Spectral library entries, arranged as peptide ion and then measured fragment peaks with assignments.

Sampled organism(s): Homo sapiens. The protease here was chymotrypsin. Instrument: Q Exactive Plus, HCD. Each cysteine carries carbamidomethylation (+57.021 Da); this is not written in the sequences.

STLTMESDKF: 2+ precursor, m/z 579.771
129.102=100%
857.369=90% y7
189.087=62% b2
161.092=52% a2
970.454=47% y8
756.322=47% y6
120.081=42% immonium F
116.071=39%
284.160=39% b3-18
143.081=35%
166.086=32% y1
171.076=29% b2-18
294.181=29% y2
625.282=28% y5
496.238=26% y4
215.139=25% int. TL
187.144=23% int. TL-28
205.098=23%
320.124=22%
188.071=20%
201.123=20%
226.118=18%
283.101=18%
233.096=17% int. TM
331.161=16% int. SDK
343.160=15%
244.129=14% int. DK
229.118=14%
385.208=14% b4-18
403.219=13% b4
409.208=13% y3
136.076=13%
159.092=12%
261.091=11% int. ME
564.196=11%
110.072=11%
186.087=10%
607.270=10% y5-18
102.055=10% immonium E
255.107=10%
104.053=9% immonium M
839.353=9% y7-18
229.093=9%
463.147=9% int. MESD
182.081=8%
414.201=8%
300.129=8%
397.191=8%
279.170=8%
442.191=8%
692.287=8%
362.139=7% int. TME
197.129=7% int. TL-18
256.166=7%
952.431=7%
516.246=7% b5-18
313.150=7% int. SDK-18
282.119=7%
476.725=7% y8-18(2+)
242.150=6%
302.171=6% b3
591.243=6%
240.135=6%
158.092=6%
Confidence in the match: firm, 99%

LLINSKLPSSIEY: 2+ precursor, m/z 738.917
199.180=100% a2
227.175=97% b2
293.112=93% y2-18
182.081=65% y1
136.075=48% immonium Y
695.320=35% y6
782.512=31% b7
165.054=27%
247.107=26%
1137.576=23% y10
104.053=23%
1053.630=20% b10
514.248=17% int. PSSIE
833.413=17%
1250.662=16% y11
953.482=15%
129.102=15%
556.343=15%
120.081=15%
243.133=13% int. IE
827.461=13%
443.260=13% int. INSK
1069.590=12%
1035.618=12% b10-18
102.055=12% immonium E
940.546=11%
311.123=11% y2
764.506=11% b7-18
956.502=11%
1166.712=11% b11
385.208=11% int. LPSS
669.429=10% b6
808.405=10% y7
1023.530=10% y9
1052.555=9%
809.446=9%
340.259=8% b3
228.133=8% int. IN
1138.552=8%
313.121=8%
801.868=8%
367.196=8%
201.123=7% int. SI
110.071=7%
173.128=7% int. SI-28
757.359=7%
842.453=6%
254.113=6% int. PSS-18
330.173=6%
357.213=6%
272.124=6% int. PSS
215.139=6% int. IE-28
518.315=6% b10-18(2+)
713.417=6%
948.433=6%
276.064=6%
936.502=5% y8
263.139=5%
538.334=5%
315.164=5% int. INS
613.308=5%
922.533=5%
425.251=5%
1061.525=5%
Confidence in the match: firm, 99%